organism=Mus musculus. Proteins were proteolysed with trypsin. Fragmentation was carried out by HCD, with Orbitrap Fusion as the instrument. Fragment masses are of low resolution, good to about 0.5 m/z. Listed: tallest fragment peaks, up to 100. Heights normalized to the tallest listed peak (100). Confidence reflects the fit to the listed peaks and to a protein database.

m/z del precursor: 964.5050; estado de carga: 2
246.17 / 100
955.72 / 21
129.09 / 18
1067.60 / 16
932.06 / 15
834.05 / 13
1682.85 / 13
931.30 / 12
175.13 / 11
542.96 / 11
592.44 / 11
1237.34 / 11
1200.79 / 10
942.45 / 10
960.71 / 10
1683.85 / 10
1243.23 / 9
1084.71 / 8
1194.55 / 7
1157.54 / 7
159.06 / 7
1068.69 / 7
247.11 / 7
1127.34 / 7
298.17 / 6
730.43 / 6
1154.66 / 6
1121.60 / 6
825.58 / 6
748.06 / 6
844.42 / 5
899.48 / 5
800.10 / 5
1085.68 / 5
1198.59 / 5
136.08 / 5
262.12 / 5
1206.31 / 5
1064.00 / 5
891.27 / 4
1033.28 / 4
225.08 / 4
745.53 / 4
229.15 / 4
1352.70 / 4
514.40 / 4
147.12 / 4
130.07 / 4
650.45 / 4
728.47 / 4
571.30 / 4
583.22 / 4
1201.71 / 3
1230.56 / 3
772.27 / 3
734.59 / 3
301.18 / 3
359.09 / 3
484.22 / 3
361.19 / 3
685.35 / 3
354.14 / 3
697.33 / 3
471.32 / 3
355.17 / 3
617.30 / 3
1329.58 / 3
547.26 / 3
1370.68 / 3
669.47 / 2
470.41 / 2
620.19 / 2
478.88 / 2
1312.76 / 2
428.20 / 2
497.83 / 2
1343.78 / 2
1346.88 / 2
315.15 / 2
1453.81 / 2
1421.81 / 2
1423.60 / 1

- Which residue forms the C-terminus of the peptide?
  R, that is, arginine.

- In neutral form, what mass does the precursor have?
  Evaluating 2 × (m/z − 1.00728) gives 1926.995 Da.

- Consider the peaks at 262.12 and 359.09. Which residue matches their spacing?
  They sit 96.97 apart, and that matches proline (P) (residue mass 97.05).

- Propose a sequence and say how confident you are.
  #1 FNPVTGEVPPRYPLDAR: 99%

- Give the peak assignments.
  136.08 [immonium Y], 175.13 [y1], 229.15 [y2-NH3], 246.17 [y2], 262.12 [b2], 359.09 [b3], 361.19 [y3], 542.96 [y9^2], 571.30 [y5], 592.44 [y10^2], 685.35 [y12^2], 834.05 [y15^2], 844.42 [b8], 955.72 [parent-H2O^2], 1067.60 [y9-NH3], 1068.69 [y9-NH3+i], 1084.71 [y9], 1085.68 [y9+i], 1194.55 [b11], 1312.76 [y11], 1352.70 [y12-NH3], 1453.81 [y13-NH3], 1682.85 [b15], 1683.85 [b15+i]

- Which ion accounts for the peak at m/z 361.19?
  m/z 361.19 is due to y3, that is, the last 3 residues (DAR), charge 1+.

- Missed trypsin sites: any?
  Missed cleavages: 1; C-terminal to R11.

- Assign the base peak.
  m/z 246.17 is identified as y2, representing the last 2 residues (AR), charge 1+.

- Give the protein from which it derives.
  Hemopexin (Hpx, Q91X72), residues 208 to 224; number of other genes with the same peptide: 1.